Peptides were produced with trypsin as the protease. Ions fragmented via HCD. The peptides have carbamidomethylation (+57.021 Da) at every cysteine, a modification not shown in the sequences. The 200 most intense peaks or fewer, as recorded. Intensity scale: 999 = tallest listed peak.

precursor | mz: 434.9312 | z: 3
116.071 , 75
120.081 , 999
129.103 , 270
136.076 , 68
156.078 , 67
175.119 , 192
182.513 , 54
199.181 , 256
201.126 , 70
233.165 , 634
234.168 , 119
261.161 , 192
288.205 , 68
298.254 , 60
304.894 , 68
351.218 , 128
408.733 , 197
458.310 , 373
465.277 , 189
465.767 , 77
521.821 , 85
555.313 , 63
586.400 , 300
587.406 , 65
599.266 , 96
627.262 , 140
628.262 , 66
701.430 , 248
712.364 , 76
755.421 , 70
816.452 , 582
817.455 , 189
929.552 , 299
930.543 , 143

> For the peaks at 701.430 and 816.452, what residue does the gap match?
Peak-to-peak difference 115.022; matches aspartate (D), residue mass 115.027.

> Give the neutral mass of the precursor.
The expression (m/z − 1.00728) × 3 evaluates to 1301.772 Da.

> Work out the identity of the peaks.
- 175.119: y1 +R
- 288.205: y2 +L
- 458.310: y4 +GI
- 586.400: y5 +K
- 701.430: y6 +D
- 351.218: y6 2+
- 816.452: y7 +D
- 408.733: y7 2+
- 929.552: y8 +I
- 465.277: y8 2+
- 521.821: y9 2+ +I
- 261.161: b2 +LF
- 233.165: a2
- 120.081: Imm-F
- 234.168: a2 iso1
- 587.406: y5 iso1
- 817.455: y7 iso1

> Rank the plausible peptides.
* LFIIDDKGILR	almost certain

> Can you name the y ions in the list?
y1, y2, y4, y5, y6, y7, y8 and y9.